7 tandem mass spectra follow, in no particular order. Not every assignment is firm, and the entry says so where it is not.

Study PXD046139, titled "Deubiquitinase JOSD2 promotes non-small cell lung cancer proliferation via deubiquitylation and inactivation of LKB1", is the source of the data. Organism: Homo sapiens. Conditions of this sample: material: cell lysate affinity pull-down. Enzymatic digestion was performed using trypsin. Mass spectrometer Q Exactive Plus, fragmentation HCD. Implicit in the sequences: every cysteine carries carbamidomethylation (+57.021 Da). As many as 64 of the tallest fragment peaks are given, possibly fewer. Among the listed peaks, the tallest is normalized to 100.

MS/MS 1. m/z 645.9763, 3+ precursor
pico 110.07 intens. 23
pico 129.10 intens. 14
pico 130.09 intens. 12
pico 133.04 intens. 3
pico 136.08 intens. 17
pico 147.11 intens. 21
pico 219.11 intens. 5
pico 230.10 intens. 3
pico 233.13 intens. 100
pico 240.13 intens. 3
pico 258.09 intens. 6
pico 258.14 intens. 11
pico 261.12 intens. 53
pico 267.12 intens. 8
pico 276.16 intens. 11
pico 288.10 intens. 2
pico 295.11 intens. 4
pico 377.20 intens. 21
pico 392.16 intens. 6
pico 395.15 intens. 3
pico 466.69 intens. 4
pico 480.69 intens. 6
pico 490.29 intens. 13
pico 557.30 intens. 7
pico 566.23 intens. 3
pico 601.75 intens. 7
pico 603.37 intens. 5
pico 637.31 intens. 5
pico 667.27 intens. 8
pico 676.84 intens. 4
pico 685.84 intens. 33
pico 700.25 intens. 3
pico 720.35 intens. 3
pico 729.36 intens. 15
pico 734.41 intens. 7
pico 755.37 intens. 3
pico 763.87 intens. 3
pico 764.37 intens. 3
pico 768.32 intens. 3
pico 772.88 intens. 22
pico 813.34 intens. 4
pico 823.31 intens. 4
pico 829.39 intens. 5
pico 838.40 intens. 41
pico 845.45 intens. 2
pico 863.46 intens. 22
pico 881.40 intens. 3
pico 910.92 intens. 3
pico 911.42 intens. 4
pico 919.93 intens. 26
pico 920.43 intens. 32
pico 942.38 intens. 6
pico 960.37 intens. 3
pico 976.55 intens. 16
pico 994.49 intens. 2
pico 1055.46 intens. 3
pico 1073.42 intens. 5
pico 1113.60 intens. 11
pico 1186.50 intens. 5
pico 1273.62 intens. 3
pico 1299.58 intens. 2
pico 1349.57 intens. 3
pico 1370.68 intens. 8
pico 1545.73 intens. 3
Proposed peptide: PYMSSPCHIEMILTEK
Conf.: 0.90
Chemical formula: C84H134N20O26S3
Theoretical neutral mass: 1934.8940 Da
Protein's organism: Homo sapiens
Specificity: one end was not made by the enzyme
Order taken from the database: none
Ions assigned: imm(H) 110.07; y1-H2O 129.10; y1-NH3 130.09; imm(C(cam)) 133.04; imm(Y) 136.08; y1 147.11; internal-PC-CO 230.10; a2 233.13; internal-PC 258.09; y2-H2O 258.14; b2 261.12; internal-YM-CO 267.12; y2 276.16; internal-YM 295.11; y3 377.20; b3 392.16; internal-PCH 395.15; b8++ 480.69; y4 490.29; y9++ 557.30; b5 566.23; b10++ 601.75; y5 603.37; y10++ 637.31; b11++ 667.27; y11-H2O++ 676.84; y11++ 685.84; y12-H2O++ 720.35; y12++ 729.36; y6 734.41; y13-H2O++ 763.87; y13-NH3++ 764.37; internal-PCHIEM 768.32; y13++ 772.88; b7 823.31; y14-H2O++ 829.39; y14++ 838.40; y7-H2O 845.45; y7 863.46; y15-H2O++ 910.92; y15-NH3++ 911.42; y15++ 919.93; y15++ M+1 920.43; b8 960.37; y8 976.55; y9 1113.60; y10 1273.62; y11 1370.68

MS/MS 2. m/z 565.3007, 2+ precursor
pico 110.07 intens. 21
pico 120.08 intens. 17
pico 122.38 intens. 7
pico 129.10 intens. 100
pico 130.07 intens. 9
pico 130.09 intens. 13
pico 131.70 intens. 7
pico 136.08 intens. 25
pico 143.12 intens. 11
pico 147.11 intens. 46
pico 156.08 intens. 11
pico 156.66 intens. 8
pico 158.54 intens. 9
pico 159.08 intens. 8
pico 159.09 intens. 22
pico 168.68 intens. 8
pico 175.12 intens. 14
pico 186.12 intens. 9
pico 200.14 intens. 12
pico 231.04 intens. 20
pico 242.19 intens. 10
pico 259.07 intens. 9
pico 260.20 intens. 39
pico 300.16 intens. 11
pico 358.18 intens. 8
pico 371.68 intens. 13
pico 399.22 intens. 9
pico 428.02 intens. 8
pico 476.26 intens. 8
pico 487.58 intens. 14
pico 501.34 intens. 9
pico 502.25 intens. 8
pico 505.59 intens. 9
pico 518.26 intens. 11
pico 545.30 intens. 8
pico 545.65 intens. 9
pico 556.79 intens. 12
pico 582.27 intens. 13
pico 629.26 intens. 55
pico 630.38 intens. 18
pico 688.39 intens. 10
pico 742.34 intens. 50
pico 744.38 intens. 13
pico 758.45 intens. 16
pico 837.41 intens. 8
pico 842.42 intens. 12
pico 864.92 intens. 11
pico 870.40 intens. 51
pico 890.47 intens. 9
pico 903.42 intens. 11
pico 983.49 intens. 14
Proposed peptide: M(+15.99)E(-18.01)LQEIQLK
Conf.: 0.45
Other possibilities: M(+15.99)E(-18.01)IQEIQLK (0.45)
Ions assigned for the first candidate: y1-H2O 129.10; y1-NH3 130.09; y1 147.11; y2-H2O 242.19; b2 259.07; y2 260.20; y4 501.34; precursor-NH3++ 556.79; b5 629.26; y5 630.38; b6 742.34; y6 758.45; b7 870.40; b8 983.49

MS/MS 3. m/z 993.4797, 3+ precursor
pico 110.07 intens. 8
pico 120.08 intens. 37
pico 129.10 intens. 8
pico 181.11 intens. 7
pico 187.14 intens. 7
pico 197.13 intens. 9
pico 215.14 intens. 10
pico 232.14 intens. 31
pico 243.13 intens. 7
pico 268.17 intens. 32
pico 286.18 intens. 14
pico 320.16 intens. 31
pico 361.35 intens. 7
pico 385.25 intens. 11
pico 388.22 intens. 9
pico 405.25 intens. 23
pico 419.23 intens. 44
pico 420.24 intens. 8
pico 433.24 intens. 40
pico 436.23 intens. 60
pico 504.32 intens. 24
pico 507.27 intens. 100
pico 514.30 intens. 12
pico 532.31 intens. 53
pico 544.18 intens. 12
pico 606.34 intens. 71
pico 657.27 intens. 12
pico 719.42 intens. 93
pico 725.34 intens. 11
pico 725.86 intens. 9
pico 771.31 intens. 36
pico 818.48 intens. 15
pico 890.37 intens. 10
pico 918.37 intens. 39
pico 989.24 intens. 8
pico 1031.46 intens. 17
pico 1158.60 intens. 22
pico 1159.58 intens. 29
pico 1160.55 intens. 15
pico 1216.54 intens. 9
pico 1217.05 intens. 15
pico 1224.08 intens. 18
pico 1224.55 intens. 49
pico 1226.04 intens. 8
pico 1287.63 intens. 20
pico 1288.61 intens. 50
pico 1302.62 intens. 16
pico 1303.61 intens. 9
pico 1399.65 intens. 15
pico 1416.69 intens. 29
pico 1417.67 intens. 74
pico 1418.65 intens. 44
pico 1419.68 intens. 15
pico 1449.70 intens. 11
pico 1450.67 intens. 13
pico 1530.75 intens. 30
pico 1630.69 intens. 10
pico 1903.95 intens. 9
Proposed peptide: ITAFVPNDGCLNFIEEND(-18.01)EVLVAGFGR
Conf.: 0.45
Other possibilities: ITAFVPNDGCLNFIEENDE(-18.01)VLVAGFGR (0.35); ITAFVPNDGCLNFIEE(-18.01)NDEVLVAGFGR (0.05)
Protein's organism: Homo sapiens
Ions assigned for the first candidate: imm(F) 120.08; a2 187.14; b2-H2O 197.13; b2 215.14; y2 232.14; internal-IE 243.13; b3-H2O 268.17; b3 286.18; internal-TAF 320.16; a4 405.25; internal-TAFV 419.23; b4 433.24; y4 436.23; a5 504.32; y5 507.27; b5-H2O 514.30; b5 532.31; internal-PNDGC 544.18; y6 606.34; internal-PNDGCL 657.27; y7 719.42; y8 818.48; y11 1158.60; y22++ 1224.08; y12 1287.63; b12 1302.62; y13-NH3 1399.65; y13 1416.69; y17 1903.95

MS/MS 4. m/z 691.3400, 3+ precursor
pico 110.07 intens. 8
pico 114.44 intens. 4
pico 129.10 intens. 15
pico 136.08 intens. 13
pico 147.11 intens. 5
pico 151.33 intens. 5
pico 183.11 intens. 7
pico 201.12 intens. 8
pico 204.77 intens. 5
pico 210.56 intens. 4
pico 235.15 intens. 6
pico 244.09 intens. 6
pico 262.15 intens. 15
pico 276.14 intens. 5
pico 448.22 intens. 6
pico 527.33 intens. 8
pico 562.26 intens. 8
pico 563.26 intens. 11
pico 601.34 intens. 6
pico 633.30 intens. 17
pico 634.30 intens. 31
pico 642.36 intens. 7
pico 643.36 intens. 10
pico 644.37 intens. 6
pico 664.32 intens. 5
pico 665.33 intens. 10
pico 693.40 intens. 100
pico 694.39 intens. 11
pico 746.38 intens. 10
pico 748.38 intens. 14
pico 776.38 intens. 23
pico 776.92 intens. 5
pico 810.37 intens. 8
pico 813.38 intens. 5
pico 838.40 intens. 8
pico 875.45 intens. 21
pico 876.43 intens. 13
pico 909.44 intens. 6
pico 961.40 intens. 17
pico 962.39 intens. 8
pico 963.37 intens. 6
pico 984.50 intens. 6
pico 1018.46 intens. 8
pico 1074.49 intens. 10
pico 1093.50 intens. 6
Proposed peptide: KVWLDPNETNEIANAN(+0.98)SR
Conf.: 0.85
Chemical formula: C88H138N26O32
Theoretical neutral mass: 2070.9970 Da
Protein's organism: Homo sapiens
Order taken from the database: K1-L4, P6-E11, A15-N16, S17-R18
Ions assigned: y2 262.15; y4 448.22; b4 527.33; y5 562.26; y6 633.30; b5 642.36; y7 746.38

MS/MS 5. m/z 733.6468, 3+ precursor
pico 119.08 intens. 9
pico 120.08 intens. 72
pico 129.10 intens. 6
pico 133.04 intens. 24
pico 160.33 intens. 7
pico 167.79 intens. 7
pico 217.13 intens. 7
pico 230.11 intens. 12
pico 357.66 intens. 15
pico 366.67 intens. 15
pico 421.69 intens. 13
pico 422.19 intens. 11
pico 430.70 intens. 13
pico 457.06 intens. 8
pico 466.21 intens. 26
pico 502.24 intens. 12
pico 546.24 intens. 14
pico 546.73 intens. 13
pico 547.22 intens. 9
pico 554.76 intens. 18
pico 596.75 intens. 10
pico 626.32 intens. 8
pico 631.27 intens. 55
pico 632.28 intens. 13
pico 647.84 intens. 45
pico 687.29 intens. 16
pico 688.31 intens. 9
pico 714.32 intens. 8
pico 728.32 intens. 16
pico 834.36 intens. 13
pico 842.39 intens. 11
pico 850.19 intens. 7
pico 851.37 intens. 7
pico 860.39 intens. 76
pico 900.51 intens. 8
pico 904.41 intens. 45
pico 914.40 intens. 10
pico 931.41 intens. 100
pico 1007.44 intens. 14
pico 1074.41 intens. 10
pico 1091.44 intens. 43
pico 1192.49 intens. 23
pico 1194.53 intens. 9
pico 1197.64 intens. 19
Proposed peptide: M(+15.99)TGT(-18.01)LETQFTCPFCNHEK
Conf.: 0.10
Other possibilities: M(+15.99)TGTLET(-18.01)QFTCPFCNHEK (0.10); M(+15.99)T(-18.01)GTLETQFTCPFCNHEK (0.10); M(+15.99)TGTLE(-18.01)TQFTCPFCNHEK (0.10)
Ions assigned for the first candidate: imm(F) 120.08; y1-H2O 129.10; imm(C(cam)) 133.04; internal-TQ 230.11; y7++ 466.21; b5 502.24; y9++ 596.75; b6 631.27; y5 687.29; b7-H2O 714.32; y6 834.36; b8-H2O 842.39; b8 860.39; y7-NH3 914.40; y7 931.41; b9 1007.44; y8-NH3 1074.41; y8 1091.44; y9 1192.49

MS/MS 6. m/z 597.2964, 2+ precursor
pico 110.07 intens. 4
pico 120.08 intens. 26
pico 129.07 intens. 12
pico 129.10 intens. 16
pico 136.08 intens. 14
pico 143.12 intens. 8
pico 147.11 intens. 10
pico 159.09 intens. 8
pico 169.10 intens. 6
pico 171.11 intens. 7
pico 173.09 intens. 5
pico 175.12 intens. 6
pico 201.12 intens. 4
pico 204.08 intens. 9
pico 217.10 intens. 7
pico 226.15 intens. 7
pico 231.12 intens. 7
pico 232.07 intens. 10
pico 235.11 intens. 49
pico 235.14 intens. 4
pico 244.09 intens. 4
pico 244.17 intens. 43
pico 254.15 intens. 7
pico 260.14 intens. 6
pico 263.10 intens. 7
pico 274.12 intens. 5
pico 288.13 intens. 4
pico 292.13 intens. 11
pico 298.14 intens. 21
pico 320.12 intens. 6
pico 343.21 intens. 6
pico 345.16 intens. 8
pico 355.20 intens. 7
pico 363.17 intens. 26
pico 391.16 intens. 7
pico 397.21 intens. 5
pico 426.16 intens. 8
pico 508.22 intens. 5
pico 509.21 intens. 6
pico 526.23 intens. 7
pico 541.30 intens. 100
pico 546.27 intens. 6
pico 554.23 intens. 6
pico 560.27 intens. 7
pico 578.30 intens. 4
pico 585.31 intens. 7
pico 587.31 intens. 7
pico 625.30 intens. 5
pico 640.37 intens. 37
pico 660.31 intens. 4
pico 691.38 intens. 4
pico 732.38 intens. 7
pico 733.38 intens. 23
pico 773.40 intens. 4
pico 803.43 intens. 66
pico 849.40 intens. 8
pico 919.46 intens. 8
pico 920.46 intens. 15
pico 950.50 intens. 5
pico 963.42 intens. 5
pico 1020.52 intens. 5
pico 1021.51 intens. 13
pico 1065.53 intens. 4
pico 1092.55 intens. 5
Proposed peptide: AGN(+0.98)FYVPAEPK
Conf.: 0.99
Chemical formula: C56H80N12O17
Theoretical neutral mass: 1192.5764 Da
Protein's organism: Homo sapiens
Order taken from the database: A1-G2, P7-E9
Ions assigned: imm(F) 120.08; b2 129.07; y1-H2O 129.10; imm(Y) 136.08; y1 147.11; internal-PA 169.10; y2-H2O 226.15; internal-N(+0.98)F-CO 235.11; b3 244.09; y2 244.17; internal-N(+0.98)F 263.10; internal-PAE 298.14; internal-GN(+0.98)F 320.12; y3-H2O 355.20; a4 363.17; b4 391.16; internal-VPAE 397.21; internal-N(+0.98)FY 426.16; y5 541.30; y6 640.37; y7 803.43; y8 950.50; y9 1065.53

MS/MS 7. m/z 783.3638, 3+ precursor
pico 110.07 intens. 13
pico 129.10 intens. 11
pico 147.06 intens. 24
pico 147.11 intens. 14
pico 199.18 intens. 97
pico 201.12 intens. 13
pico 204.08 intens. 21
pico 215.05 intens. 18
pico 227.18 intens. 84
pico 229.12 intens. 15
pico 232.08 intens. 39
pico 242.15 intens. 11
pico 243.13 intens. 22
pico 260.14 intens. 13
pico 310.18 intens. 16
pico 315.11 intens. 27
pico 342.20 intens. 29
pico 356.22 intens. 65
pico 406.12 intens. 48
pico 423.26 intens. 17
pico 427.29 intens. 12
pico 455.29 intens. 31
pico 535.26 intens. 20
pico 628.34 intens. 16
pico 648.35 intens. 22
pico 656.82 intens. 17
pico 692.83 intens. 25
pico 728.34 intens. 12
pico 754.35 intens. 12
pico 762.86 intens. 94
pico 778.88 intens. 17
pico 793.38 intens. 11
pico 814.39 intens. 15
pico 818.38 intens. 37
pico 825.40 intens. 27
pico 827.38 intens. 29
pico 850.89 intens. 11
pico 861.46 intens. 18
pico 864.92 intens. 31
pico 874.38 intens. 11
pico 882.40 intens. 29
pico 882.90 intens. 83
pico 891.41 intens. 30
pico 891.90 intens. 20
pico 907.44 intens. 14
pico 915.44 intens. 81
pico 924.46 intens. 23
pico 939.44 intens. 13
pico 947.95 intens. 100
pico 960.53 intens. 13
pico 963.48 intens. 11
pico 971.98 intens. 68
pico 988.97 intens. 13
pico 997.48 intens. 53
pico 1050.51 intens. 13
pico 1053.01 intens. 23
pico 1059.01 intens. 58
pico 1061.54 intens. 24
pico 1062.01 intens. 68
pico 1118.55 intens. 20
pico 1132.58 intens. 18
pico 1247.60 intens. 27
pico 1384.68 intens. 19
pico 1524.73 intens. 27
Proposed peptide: no peptide assigned